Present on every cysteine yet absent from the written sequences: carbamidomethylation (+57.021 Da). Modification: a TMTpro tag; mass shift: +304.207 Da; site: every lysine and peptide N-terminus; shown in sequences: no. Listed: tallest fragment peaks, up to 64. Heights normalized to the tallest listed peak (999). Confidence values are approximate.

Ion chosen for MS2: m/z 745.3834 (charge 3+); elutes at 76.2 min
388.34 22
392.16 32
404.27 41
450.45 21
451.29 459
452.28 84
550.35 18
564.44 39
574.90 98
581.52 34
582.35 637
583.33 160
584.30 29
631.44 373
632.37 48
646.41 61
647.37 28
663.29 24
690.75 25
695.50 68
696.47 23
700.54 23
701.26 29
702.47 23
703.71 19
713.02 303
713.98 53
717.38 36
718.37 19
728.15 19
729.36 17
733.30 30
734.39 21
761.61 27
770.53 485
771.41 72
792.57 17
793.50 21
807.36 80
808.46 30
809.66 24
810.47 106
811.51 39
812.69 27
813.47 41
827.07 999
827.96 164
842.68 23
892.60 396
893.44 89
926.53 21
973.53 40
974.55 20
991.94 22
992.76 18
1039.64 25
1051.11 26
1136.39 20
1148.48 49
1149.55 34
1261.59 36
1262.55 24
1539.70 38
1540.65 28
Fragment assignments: 451.29 y1 +K, 582.35 y2 +M, 695.50 y3 +I, 810.47 y4 +D, 973.53 y5 +Y, 404.27 b1 +V, 647.37 b3 +EN, 807.36 b4 +C, 1148.48 b7 +PDE, 574.90 b7^2, 1261.59 b8 +L, 631.44 b8^2, 713.02 b9^2 +Y, 1539.70 b10 +D, 770.53 b10^2, 827.07 b11^2 +I, 892.60 b12^2 +M, 564.44 y2-18, 793.50 y4-17, 452.28 y1 13C, 583.33 y2 13C, 696.47 y3 13C, 808.46 b4 13C, 811.51 y4 13C, 974.55 y5 13C, 1149.55 b7 13C, 1262.55 b8 13C, 1540.65 b10 13C
Hits: {"VENCPDELYDIMK": 0.99}
Elemental formula: C85[13C]14H158N18[15N]4O31S2
Calculated mass: 2233.1256 Da
Error: +1.2 ppm
Intensity explained: 79%
Bonds covered: 9 of 12
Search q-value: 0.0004
Species: Homo sapiens
Observed mass: 2233.128 Da

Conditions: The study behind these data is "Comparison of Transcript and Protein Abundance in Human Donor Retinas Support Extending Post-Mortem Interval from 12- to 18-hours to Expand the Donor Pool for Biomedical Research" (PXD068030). Sample: Homo sapiens. Conditions of this sample: material: retina (macular punch inferior to fovea); mixed in multiplex: post-mortem interval 12 h and 18 h, 7 donors; fraction: high pH fraction 22% acetonitrile. Proteins were digested with trypsin. Instrument: Orbitrap Eclipse, CID. Fragment tolerance: 0.5 m/z.